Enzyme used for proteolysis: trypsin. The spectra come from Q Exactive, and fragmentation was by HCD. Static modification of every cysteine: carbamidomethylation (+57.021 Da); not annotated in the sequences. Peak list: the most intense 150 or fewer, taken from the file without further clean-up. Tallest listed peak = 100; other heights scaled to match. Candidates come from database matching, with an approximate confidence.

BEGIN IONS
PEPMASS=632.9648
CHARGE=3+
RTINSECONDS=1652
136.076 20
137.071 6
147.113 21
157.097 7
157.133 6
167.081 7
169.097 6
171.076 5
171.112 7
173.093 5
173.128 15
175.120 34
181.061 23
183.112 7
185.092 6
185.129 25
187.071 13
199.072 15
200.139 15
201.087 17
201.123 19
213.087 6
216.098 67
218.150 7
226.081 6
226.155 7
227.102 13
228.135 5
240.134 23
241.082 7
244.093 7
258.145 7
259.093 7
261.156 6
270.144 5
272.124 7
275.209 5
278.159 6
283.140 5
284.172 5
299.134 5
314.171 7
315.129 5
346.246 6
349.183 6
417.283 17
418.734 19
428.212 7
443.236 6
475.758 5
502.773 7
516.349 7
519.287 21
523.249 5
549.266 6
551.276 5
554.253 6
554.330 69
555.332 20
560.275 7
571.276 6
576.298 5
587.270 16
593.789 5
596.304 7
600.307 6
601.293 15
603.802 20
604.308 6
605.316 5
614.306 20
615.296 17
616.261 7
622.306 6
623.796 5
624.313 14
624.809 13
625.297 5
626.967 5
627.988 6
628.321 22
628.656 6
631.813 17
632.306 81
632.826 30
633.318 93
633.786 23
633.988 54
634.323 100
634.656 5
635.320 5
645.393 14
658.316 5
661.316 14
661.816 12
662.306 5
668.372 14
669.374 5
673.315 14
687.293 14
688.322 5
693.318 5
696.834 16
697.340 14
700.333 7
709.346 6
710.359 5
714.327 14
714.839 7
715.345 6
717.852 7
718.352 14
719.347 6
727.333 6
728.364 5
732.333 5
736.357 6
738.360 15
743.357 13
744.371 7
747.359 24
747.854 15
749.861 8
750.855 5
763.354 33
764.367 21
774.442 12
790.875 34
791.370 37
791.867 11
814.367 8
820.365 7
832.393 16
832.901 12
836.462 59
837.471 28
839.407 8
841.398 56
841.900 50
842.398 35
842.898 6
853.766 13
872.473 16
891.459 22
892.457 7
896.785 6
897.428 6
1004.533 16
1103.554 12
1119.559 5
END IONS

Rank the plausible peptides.
SQTSTADSDLKEDGISSR (very strong, 99%)

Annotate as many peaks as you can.
175.120 y1, 349.183 y3, 519.287 y5, 763.354 y7, 891.459 y8, 1004.533 y9, 502.773 y9(2+), 1119.559 y10, 603.802 y11(2+), 661.316 y12(2+), 696.834 y13(2+), 747.359 y14(2+), 790.875 y15(2+), 841.398 y16(2+), 216.098 b2, 551.276 y10-H2O(2+), 688.322 y13-NH3(2+), 738.360 y14-H2O(2+), 832.393 y16-H2O(2+), 199.072 b2-NH3, 299.134 b3-H2O, 626.967 parent-H2O(3+), 240.134 internal GIS-H2O, 258.145 internal GIS, 604.308 y11(2+) 13C, 661.816 y12(2+) 13C, 697.340 y13(2+) 13C, 747.854 y14(2+) 13C, 791.370 y15(2+) 13C, 791.867 y15(2+) 13C2, 832.901 y16-H2O(2+) 13C, 841.900 y16(2+) 13C, 842.398 y16(2+) 13C2, 842.898 y16(2+) 13C3, 892.457 y8 13C